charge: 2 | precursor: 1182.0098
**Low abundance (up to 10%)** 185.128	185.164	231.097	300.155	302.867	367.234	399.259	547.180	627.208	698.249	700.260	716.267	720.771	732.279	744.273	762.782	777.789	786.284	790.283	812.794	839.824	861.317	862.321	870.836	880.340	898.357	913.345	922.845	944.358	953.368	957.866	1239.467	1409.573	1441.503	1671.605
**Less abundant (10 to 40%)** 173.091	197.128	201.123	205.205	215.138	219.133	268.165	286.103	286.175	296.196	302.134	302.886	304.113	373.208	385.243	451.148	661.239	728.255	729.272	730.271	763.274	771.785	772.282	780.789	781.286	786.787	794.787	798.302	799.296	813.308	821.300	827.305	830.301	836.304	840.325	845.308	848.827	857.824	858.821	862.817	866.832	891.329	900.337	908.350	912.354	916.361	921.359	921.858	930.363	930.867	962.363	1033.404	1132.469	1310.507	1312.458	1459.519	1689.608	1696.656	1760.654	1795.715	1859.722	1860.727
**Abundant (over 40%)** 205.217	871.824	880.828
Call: TSDM(+15.99)GGYATC(+57.02)HDFTEAVITALS
Probability correct: 99%
Mods: oxidation on M4 and carbamidomethylation on C10; Elemental formula: C99H151N25O38S2; Precursor error: -1.8 ppm; Intensity explained: 51%; Bonds covered: 12 of 21; From protein: Isocitrate dehydrogenase [NAD] subunit, mitochondrial (Idh3b, A0A668KL51); Order not fixed by the main ion series: T1-D3, G5-Y7, C10-D12, I18-A20, L21-S22
Peaks accounted for:
  219.133 y2
  304.113 b3
  451.148 b4
  728.255 b7
  799.296 b8
  900.337 b9
  1312.458 b12
  1459.519 b13
  730.271 b13^2+
  780.789 b14^2+
  1689.608 b15
  845.308 b15^2+
  1760.654 b16
  880.828 b16^2+
  1859.722 b17
  930.363 b17^2+
  201.123 y2-18
  373.208 y4-18
  286.103 b3-18
  547.180 b6-18
  781.286 b8-18
  1441.503 b13-18
  771.785 b14-18^2+
  1671.605 b15-18
  836.304 b15-18^2+
  1696.656 b16-64
  871.824 b16-18^2+
  1795.715 b17-64
  921.359 b17-18^2+
  700.260 a7
  268.165 ITA-18 internal
  286.175 ITA internal
  300.155 EAV internal
  302.134 TEA internal
  385.243 AVIT internal
  399.259 ITAL internal
  772.282 b14-18^2+ 13C
  921.858 b17-18^2+ 13C
  930.867 b17^2+ 13C
  1860.727 b17 13C

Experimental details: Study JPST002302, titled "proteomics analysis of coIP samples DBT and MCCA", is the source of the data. The origin of the sample is Mus musculus. Conditions of this sample: genotype: wild type; treatment: anti-MCCA antibody pull-down. Proteins were cut into peptides with trypsin. Measured on Q Exactive (HCD).